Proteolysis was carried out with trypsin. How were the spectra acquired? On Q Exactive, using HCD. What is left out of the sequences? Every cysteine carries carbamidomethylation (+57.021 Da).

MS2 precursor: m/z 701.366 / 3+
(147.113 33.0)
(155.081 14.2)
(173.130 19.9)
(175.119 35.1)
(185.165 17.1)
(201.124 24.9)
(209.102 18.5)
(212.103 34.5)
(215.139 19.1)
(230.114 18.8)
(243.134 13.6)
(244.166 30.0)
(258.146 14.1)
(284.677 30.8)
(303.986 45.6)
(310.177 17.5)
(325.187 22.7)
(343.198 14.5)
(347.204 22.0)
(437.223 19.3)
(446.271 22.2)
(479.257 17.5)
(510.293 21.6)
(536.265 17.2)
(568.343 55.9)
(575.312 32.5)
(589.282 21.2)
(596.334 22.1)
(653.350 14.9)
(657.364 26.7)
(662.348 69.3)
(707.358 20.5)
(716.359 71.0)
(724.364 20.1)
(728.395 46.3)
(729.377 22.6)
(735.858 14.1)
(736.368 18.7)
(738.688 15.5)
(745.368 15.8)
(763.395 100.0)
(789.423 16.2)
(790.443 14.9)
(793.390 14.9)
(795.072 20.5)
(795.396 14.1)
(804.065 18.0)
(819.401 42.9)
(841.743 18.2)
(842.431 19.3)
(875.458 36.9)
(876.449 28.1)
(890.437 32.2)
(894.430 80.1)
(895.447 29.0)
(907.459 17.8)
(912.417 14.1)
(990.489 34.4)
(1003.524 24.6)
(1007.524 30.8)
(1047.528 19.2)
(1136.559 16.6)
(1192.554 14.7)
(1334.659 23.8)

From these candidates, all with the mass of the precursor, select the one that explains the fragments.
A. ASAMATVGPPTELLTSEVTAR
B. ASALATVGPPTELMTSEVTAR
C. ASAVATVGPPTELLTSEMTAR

B, which is ASALATVGPPTELMTSEVTAR.

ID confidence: 99%
Assignments: 155.08 [int(GP)]; 173.13 [int(TV-CO)]; 175.12 [y1+]; 201.12 [int(TV)]; 212.10 [b3-H2O+]; 215.14 [int(EL-CO)]; 230.11 [b3+]; 243.13 [int(EL)]; 258.15 [int(TVG)]; 325.19 [b4-H2O+]; 343.20 [b4+]; 347.20 [y3+]; 446.27 [y4+]; 575.31 [y5+]; 596.33 [b7-H2O+]; 662.35 [y6+]; 707.36 [y13-H2O++]; 716.36 [y13++]; 735.86 [y14-H2O++]; 763.40 [y7+]; 894.43 [y8+]; 990.49 [y9-NH3+]; 1007.52 [y9+]; 1136.56 [y10+]; 1334.66 [y12+]
Likely co-fragmented peptide: VDSHTLASSNTDFAFSLYK, charge 3, m/z 701.67; its peaks: 147.11 [y1+]; 310.18 [y2+]; 510.29 [y4+]; 657.36 [y5+]; 724.36 [b7+]; 728.40 [y6+]